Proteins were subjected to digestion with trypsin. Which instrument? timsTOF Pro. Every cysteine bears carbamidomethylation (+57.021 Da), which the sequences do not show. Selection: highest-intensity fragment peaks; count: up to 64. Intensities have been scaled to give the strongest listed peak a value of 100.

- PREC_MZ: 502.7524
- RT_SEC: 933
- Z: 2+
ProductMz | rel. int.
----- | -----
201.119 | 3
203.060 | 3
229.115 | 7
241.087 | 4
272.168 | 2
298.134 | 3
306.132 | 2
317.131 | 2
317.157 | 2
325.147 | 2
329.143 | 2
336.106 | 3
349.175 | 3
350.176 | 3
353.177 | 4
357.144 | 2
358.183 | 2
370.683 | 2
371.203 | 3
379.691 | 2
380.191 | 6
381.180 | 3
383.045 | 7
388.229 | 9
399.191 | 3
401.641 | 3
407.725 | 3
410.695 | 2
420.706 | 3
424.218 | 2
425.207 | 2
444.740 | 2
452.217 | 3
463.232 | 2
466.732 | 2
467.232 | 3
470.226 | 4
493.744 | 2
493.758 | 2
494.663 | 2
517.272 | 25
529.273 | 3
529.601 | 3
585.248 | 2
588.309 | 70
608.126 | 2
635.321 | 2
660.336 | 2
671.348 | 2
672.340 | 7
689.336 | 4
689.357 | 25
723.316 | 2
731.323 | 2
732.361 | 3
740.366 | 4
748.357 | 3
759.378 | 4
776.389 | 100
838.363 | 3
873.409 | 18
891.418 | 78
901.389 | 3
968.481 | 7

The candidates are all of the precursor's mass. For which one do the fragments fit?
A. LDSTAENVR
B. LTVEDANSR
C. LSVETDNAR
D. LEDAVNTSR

A
Per candidate, the matched b and y ions number 8 for A, 1 for B, 1 for C and 1 for D.

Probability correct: 0.99
Fragment annotation: b2 (229.115); y3-NH3 (371.203); y7-H2O^2+ (379.691); y3 (388.229); b4-H2O (399.191); b5-H2O (470.226); p-H2O^2+ (493.744); y4 (517.272); y5 (588.309); y6-H2O (671.348); y6 (689.357); b7 (731.323); y7 (776.389); y8-H2O (873.409); y8 (891.418)